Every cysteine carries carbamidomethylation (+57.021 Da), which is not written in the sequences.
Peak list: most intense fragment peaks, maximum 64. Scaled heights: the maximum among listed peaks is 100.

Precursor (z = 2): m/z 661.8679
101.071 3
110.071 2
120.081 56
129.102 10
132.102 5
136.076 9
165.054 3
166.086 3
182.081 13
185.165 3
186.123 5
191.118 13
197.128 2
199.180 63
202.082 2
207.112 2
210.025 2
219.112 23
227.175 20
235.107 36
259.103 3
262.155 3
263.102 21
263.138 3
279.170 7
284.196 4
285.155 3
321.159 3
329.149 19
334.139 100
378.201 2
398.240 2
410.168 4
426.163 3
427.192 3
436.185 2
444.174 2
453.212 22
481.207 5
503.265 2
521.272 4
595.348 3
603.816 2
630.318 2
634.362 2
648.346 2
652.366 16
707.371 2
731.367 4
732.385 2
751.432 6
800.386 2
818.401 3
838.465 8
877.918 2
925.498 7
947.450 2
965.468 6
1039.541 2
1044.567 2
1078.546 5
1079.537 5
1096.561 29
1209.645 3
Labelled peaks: 132.10 y1 +L, 279.17 y2 +F, 595.35 y5 +KTS, 652.37 y6 +G, 751.43 y7 +V, 838.47 y8 +S, 925.50 y9 +S, 1039.54 y10 +N, 1096.56 y11 +G, 1209.65 y12 +I, 227.18 b2 +II, 284.20 b3 +G, 398.24 b4 +N, 1044.57 b11, 1078.55 y11-18, 1079.54 y11-17, 199.18 a2, 186.12 internal GK, 202.08 internal NS, 207.11 internal SF-28, 235.11 internal SF, 259.10 internal GNS, 285.16 internal IGN, 120.08 imm F
ID: IIGNSSVGKTSFL - 0.50 or LIGNSSVGKTSFL - 0.50
Precursor neutral mass: 1321.721 Da

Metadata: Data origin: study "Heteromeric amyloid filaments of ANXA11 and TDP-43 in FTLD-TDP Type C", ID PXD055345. Sample source (organism): Homo sapiens. Sample details: material: prefrontal cortex, sarkosyl-insoluble filament extract; clinical group: FTLD-TDP type C; extract: sarkosyl-insoluble, chymotrypsin digest; fraction: 2. Enzyme: chymotrypsin. Instrument used: Q Exactive Plus. Fragmentation used: HCD.